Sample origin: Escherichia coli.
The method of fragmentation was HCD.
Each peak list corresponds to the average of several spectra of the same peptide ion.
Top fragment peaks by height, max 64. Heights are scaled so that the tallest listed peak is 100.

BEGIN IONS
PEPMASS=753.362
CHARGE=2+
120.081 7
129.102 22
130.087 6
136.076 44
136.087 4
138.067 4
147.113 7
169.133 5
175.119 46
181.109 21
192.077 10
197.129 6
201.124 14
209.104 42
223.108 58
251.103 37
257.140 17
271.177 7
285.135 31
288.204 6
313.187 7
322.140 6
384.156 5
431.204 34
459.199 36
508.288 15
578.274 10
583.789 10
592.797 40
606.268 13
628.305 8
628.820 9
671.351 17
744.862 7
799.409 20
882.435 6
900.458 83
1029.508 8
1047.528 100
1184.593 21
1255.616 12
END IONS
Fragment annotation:
ion	m/z
y1	175.119
y2	288.204
y4	508.288
y5	671.351
y6	799.409
y7	900.458
y8	1047.528
y9	1184.593
y9++	592.797
y10	1255.616
b2	251.103
b3	322.140
b4	459.199
b5	606.268
y2-NH3	271.177
y8-H2O	1029.508
y9-H2O++	583.789
a2	223.108
a4	431.204
a5	578.274
internal AH-CO	181.109
internal AH	209.104
internal HF-CO	257.140
internal HF	285.135
internal YGY	384.156
imm F	120.081
imm Y	136.076
Match: SYAHFTQYGYLR [firm, 99%]
Modified residues: none | Theoretical neutral mass: 1504.7099 Da | Species: Escherichia coli